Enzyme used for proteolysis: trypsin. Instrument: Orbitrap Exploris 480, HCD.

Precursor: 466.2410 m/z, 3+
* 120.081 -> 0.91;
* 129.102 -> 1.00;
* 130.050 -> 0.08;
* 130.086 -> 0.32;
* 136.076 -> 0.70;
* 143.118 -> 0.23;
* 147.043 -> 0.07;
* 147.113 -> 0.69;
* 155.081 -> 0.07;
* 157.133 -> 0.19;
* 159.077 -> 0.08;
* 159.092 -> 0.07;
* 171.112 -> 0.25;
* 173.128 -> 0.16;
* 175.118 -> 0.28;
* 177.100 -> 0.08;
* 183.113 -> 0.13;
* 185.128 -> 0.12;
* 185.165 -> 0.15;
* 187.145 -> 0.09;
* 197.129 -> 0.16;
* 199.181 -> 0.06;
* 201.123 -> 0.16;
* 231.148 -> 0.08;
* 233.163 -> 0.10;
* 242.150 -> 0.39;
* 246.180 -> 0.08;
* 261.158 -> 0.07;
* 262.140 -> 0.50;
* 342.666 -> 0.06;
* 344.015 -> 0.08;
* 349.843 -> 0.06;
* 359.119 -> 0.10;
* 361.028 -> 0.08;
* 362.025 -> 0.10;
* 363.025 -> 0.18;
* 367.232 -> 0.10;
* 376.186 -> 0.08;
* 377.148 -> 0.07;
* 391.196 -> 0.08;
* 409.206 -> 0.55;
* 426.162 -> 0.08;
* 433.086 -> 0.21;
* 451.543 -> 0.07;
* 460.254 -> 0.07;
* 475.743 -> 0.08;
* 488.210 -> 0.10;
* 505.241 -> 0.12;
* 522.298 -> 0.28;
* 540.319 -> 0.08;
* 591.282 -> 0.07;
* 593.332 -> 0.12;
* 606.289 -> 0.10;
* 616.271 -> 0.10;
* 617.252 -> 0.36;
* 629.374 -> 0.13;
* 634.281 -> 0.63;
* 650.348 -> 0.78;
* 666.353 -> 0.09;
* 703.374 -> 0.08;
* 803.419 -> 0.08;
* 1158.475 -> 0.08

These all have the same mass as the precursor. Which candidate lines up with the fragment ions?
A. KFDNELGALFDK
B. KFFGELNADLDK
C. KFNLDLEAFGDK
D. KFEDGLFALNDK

Chosen: A (KFDNELGALFDK).

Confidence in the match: 0.99
Peak identities: 129.102 [y1-H2O]; 120.081 [imm. F]; 650.348 [y6]; 147.113 [y1]; 634.281 [b5]; 409.206 [y3]; 262.140 [y2]; 242.150 [int(LGA)]; 617.252 [b5-NH3]; 130.086 [y1-NH3]; 522.298 [y4]; 171.112 [int(LG)]; 143.118 [int(LG-CO)]; 157.133 [int(AL-CO)]; 505.241 [b4]; 185.128 [int(AL)]; 593.332 [y5]; 488.210 [b4-NH3]; 233.163 [int(LF-CO)]; 359.119 [int(DNE)]; 616.271 [b5-H2O]; 606.289 [a5]; 376.186 [int(LFD)]; 391.196 [b3]; 377.148 [int(FDN)]; 261.158 [int(LF)]